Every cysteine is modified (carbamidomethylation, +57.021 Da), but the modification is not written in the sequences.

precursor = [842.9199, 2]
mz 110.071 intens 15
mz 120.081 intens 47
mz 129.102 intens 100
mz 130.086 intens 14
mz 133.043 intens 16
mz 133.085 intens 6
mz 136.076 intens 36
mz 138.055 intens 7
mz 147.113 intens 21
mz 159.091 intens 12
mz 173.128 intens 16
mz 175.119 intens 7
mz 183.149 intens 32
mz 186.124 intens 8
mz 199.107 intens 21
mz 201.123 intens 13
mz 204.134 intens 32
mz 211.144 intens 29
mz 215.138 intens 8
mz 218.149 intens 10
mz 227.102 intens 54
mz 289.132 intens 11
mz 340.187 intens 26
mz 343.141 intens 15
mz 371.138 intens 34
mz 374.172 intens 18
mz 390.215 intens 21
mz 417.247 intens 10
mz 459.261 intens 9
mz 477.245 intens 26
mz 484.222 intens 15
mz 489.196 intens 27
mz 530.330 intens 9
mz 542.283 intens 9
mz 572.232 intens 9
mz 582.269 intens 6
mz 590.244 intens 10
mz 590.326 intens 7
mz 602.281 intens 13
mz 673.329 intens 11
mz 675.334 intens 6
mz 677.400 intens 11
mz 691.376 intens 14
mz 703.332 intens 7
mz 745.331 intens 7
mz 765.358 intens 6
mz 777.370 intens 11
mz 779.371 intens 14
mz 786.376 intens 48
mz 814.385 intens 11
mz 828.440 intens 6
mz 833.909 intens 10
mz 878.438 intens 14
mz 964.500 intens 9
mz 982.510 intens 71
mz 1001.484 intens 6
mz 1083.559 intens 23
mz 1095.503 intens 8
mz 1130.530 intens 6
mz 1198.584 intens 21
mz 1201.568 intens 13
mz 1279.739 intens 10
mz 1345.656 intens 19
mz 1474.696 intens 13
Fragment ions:
147.11 → y1
204.13 → y2
390.22 → y3
477.25 → y4
590.33 → y5
691.38 → y6
828.44 → y7
982.51 → y9
1083.56 → y10
542.28 → y10²⁺
1198.58 → y11
1345.66 → y12
673.33 → y12²⁺
1474.70 → y13
786.38 → y14²⁺
211.14 → b2
340.19 → b3
602.28 → b5
703.33 → b6
1095.50 → b10
129.10 → y1-H2O
130.09 → y1-NH3
186.12 → y2-H2O
964.50 → y9-H2O
777.37 → y14-H2O²⁺
183.15 → a2
675.33 → a6
833.91 → precursor-H2O²⁺
173.13 → internal LS-CO
199.11 → internal TP
201.12 → internal LS
215.14 → internal TL
227.10 → internal PE
374.17 → internal PEF
489.20 → internal PEFD
590.24 → internal PEFDT
110.07 → immonium H
120.08 → immonium F
159.09 → immonium W
Leading candidate: LPEFDTPGHTLSWGK
Confidence: very strong
Chemical formula: C78H113N19O23; Error: -0.3 ppm; Protein: Beta-hexosaminidase subunit beta (HEXB, P07686); Observed mass: 1683.825 Da

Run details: Organism: Homo sapiens. Recorded for this sample: material: urine; clinical group: healthy; extract: protein fraction (ultrafiltration retentate, digested); fraction: fraction 6; method: LC-MS/MS, Q Exactive. The fragments were produced by HCD.